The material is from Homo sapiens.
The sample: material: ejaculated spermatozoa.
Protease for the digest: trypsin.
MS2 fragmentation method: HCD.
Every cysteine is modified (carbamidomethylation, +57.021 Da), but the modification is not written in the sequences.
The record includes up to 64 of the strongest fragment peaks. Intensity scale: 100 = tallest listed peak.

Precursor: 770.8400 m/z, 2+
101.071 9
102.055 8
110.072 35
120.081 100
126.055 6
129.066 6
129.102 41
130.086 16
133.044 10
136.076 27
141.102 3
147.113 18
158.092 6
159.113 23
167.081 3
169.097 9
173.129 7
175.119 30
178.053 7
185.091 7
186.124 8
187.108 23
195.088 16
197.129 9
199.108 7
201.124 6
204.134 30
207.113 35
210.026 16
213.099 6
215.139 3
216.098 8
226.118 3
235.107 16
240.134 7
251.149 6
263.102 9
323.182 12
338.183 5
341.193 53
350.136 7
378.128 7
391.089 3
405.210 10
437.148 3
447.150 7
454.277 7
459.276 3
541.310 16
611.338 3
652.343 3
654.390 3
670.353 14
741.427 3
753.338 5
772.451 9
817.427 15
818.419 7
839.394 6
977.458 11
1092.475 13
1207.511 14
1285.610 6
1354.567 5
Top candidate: VSFDDCFESIHGK
Match confidence: 99%
Other contenders: none found
Mods: only the fixed ones | Monoisotopic mass: 1539.6664 Da
Identified fragments: immonium F at 120.081 | y3 at 341.193 | y1-18 at 129.102 | internal-SF-28 at 207.113 | immonium H at 110.072 | y2 at 204.134 | b2 at 187.108 | a2 at 159.113 | y1 at 147.113 | y1-17 at 130.086 | y5 at 541.310 | internal-HG at 195.088 | internal-SF at 235.107 | y7 at 817.427 | y10 at 1207.511 | y6 at 670.353 | y9 at 1092.475 | y3-18 at 323.182 | y8 at 977.458 | immonium C(cam) at 133.044 | internal-FD at 263.102 | b2-18 at 169.097 | immonium E at 102.055 | y2-18 at 186.124 | internal-FDD at 378.128 | y4 at 454.277 | internal-SI-28 at 173.129 | internal-SFD at 350.136 | internal-SI at 201.124 | internal-IH at 251.149 | y11 at 1354.567 | internal-SIH at 338.183 | y6-18 at 652.343 | internal-CFE at 437.148 | internal-DDC at 391.089